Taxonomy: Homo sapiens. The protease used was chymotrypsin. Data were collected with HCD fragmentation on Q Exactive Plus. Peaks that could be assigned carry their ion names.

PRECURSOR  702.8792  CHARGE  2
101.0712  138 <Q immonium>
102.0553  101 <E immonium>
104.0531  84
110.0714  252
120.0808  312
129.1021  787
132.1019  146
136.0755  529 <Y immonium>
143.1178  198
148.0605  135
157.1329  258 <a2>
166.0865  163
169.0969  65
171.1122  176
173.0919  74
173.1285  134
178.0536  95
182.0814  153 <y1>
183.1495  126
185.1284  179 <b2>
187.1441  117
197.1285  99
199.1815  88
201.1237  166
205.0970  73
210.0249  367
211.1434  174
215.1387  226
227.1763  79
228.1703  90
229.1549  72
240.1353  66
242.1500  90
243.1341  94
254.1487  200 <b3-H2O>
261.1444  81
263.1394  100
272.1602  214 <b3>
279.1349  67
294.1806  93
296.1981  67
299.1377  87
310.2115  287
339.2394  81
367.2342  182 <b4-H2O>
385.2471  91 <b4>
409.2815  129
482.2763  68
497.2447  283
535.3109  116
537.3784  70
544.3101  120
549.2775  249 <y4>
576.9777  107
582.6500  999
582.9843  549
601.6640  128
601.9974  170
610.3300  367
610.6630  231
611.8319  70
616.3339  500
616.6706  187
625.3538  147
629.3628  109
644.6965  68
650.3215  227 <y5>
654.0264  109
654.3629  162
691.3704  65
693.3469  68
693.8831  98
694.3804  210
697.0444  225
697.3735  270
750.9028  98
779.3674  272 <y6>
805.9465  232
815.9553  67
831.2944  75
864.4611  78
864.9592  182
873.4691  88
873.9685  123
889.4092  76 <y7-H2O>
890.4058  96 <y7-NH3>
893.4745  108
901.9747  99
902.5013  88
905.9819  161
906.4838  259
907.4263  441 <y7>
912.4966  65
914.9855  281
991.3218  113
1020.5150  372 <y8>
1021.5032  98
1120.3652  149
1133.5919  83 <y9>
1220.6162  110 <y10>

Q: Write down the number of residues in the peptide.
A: Residue count: 12.

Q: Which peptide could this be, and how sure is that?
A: ALSLLQETPRNY
ID confidence: 0.99

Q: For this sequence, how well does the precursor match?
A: +2.1 ppm, based on a calculated m/z of 702.8777.

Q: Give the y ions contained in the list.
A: y1, y4, y5, y6, y7, y8, y9 and y10.